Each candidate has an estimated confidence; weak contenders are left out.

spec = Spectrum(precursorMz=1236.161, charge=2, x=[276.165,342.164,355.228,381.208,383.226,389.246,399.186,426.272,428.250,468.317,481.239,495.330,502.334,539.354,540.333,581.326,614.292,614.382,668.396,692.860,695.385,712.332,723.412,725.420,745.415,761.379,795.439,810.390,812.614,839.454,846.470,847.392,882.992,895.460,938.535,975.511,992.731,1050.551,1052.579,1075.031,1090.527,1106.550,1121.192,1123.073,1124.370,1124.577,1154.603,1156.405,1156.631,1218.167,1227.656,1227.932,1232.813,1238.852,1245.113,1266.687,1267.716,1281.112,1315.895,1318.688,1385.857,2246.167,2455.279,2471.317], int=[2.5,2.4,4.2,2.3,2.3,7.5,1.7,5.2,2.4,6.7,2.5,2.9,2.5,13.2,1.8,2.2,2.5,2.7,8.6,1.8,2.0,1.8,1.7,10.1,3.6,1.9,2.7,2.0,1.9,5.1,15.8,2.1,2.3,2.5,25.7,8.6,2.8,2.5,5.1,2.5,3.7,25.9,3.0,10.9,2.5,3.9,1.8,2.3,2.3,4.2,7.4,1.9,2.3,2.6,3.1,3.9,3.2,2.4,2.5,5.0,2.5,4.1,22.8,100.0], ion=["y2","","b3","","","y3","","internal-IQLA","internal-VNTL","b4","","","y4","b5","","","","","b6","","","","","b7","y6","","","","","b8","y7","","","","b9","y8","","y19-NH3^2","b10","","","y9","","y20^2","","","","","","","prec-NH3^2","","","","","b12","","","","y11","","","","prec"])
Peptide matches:
1) LIQLAEGNVNTLVMETNELLTR - very high
PTMs: none
Chemical formula: C106H183N29O36S
Explained intensity: 70%
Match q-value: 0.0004
Protein match: Laminin subunit alpha-2 (Lama2, Q60675)
Residues: 1628-1649
Protein's organism: Mus musculus
Observed mass: 2470.307 Da
Order not shown by the fragments: N17-E18, T21-R22

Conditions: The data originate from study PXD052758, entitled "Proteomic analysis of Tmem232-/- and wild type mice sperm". Source organism: Mus musculus. Recorded for this sample: material: sperm from caudal epididymis; time: 8 weeks old; multiplexed genotypes: Tmem232 knockout and wild type. Digestion protease: trypsin. The experiment used timsTOF Pro as its mass spectrometer. Peaks come from MaxQuant's processed lists, in which most multiply charged fragments are given as 1+.